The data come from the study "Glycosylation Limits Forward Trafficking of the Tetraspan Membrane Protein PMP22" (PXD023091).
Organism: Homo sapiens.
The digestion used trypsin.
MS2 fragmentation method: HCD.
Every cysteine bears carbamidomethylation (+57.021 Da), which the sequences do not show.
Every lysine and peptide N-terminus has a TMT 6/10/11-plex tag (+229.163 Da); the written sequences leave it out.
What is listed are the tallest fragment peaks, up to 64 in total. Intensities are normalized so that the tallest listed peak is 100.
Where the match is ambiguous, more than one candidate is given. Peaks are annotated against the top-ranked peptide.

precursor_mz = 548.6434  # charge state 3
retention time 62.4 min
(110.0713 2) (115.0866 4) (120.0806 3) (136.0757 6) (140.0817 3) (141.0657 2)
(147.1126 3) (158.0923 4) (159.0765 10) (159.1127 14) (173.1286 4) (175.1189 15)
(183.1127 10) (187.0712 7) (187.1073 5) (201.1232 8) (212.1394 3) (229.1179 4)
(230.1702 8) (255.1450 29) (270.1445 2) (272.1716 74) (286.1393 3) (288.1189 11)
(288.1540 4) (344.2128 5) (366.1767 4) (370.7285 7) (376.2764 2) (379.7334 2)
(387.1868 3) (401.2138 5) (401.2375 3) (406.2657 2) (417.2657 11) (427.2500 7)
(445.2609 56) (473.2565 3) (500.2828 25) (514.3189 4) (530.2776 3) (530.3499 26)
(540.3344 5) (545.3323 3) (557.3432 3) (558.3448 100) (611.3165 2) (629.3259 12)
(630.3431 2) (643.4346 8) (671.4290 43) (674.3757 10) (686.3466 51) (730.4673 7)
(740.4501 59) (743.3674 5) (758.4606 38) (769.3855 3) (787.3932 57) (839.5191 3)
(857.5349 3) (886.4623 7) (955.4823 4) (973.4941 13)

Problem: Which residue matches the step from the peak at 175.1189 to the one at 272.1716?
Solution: The separation is 97.0527, consistent with proline (P) at residue mass 97.0528.

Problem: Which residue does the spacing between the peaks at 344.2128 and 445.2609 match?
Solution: Taking the difference yields 101.0481, in agreement with threonine (T), residue mass 101.0477.

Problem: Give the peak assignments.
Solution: 558.3448 [b4], 272.1716 [y2], 740.4501 [b6-18], 787.3932 [y7], 445.2609 [b3], 686.3466 [y6], 671.4290 [b5], 758.4606 [b6], 255.1450 [y2-17], 530.3499 [a4], 500.2828 [y4], 175.1189 [y1], 159.1127 [int SV-28], 973.4941 [y9], 629.3259 [y5], 417.2657 [a3], 288.1189 [int TGE], 159.0765 [int GT], 183.1127 [int LS-18], 230.1702 [tag ion], 643.4346 [a5], 201.1232 [int LS], 886.4623 [y8], 427.2500 [b3-18], 730.4673 [a6], 187.0712 [int GE], 344.2128 [b2], 401.2138 [y3], 540.3344 [b4-18], 187.1073 [int SV], 288.1540 [int SVT], 955.4823 [y9-18], 158.0923 [y1-17], 229.1179 [int EV], 173.1286 [int LS-28], 286.1393 [int GEV], 769.3855 [y7-18], 857.5349 [b7], 401.2375 [int LSVT], 839.5191 [b7-18], 387.1868 [int VTGE], 611.3165 [y5-18], 270.1445 [int SVT-18], 141.0657 [int GT-18]

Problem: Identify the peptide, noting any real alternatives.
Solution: GGTLLSVTGEVEPR (firm, 99%)

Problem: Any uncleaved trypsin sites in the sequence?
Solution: None were missed.